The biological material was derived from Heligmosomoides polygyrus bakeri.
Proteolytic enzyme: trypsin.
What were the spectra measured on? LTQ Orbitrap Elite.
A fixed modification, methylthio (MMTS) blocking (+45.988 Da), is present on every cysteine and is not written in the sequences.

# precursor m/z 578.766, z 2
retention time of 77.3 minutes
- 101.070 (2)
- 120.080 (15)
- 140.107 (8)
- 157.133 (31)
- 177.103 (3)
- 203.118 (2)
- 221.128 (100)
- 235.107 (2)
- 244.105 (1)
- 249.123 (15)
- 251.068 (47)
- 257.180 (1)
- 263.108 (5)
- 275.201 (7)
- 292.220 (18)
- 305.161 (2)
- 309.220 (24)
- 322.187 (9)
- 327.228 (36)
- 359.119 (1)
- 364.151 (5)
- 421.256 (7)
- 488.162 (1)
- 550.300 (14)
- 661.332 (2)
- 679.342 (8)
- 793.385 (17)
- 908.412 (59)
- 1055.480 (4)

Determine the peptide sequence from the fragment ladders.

Taking the precursor at m/z 578.766 with its charge of 2+, we get a neutral mass of 1155.517 Da.

From the C-terminus, the y series, with water plus one proton (19.018) as its origin:
y2 322.187: +303.169 = a gap, perhaps F + R
y3 421.256: +99.069 = V
y4 550.300: +129.044 = E
y5 679.342: +129.042 = E
y6 793.385: +114.043 = N
y7 908.412: +115.027 = D
y8 1055.480: +147.068 = F
Remainder from the last y ion to MH+: 101.04 = T

The b series goes from the N-terminus, and its starting value is a proton (1.007):
b2 249.123: +248.116 = a gap, perhaps F + T
b3 364.151: +115.028 = D

Combined: TFDNEEV<gap 303.169>. These steps give only the mass of each gap.

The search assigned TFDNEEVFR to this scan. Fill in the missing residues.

303.169 = FR (calculated 303.170)
The whole peptide comes to 1155.520 Da, against 1155.517 measured.

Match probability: 99%
Peaks accounted for: 120.080 = imm. F | 221.128 = a2 | 249.123 = b2 | 305.161 = y2-NH3 | 322.187 = y2 | 359.119 = internal-DNE | 364.151 = b3 | 421.256 = y3 | 488.162 = internal-DNEE | 550.300 = y4 | 661.332 = y5-H2O | 679.342 = y5 | 793.385 = y6 | 908.412 = y7 | 1055.480 = y8